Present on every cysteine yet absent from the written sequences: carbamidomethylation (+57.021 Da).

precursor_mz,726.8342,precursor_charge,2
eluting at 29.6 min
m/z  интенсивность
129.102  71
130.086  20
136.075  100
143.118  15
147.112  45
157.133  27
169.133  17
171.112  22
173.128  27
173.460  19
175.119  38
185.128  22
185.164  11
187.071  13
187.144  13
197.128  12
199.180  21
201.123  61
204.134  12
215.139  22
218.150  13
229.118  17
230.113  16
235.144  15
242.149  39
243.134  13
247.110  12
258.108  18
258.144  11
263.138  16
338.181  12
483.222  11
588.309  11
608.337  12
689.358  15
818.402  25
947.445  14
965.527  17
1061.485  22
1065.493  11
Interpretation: DLYNEETAENVR
Estimated probability: 0.99
Molecular formula: C60H93N17O25
Backbone bonds with an ion: 7 of 11
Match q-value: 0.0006
Observed mass: 1451.654 Da
What each peak is:
imm. Y: 136.075
y1: 175.119
a2: 201.123
b2: 229.118
y5: 588.309
y6: 689.358
y7: 818.402
y8: 947.445
y9: 1061.485

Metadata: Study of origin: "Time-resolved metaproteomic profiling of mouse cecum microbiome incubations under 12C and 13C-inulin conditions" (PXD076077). Digestion of the proteins employed trypsin. These are HCD spectra acquired on Orbitrap Fusion.